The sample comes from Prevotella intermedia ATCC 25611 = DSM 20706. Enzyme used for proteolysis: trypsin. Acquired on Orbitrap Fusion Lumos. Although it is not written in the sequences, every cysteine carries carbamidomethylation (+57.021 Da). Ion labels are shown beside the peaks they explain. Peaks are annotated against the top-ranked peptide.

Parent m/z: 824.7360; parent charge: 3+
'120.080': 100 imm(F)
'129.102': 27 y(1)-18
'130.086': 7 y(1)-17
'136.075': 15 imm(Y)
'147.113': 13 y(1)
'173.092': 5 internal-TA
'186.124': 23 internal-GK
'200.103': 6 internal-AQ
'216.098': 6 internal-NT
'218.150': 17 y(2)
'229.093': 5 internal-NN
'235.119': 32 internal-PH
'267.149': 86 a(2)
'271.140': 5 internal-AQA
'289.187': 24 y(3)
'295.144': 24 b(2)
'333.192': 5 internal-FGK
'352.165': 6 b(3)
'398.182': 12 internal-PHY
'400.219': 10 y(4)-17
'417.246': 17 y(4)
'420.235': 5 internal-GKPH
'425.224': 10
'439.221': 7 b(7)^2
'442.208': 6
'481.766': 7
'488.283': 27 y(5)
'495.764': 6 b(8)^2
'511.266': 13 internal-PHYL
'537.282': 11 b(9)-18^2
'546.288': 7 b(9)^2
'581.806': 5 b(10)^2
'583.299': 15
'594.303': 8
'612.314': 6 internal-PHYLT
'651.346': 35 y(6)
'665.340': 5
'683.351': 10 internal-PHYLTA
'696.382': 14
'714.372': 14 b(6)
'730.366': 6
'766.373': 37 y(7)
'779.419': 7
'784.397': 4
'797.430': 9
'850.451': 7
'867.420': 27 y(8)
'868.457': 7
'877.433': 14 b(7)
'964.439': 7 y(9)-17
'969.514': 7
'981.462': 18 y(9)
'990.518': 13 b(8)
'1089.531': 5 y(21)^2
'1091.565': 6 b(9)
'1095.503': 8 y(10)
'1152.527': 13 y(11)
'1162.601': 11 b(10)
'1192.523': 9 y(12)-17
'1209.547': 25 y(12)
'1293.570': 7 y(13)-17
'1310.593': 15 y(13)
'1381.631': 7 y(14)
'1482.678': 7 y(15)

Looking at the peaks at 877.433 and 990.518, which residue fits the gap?
It works out to 113.085, which fits leucine or isoleucine (L/I) (residue mass 113.084).

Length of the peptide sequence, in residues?
Number of residues: 23.

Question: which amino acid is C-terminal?
That is lysine (K).

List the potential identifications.
- FFGKPHYLTATGGNNTDYAQAAK - firm, 99%

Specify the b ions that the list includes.
b2, b3, b6, b7, b8, b9 and b10.

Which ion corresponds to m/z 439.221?
The peak at m/z 439.221 comes from b(7)^2, that is, the first 7 residues (FFGKPHY), charge 2+.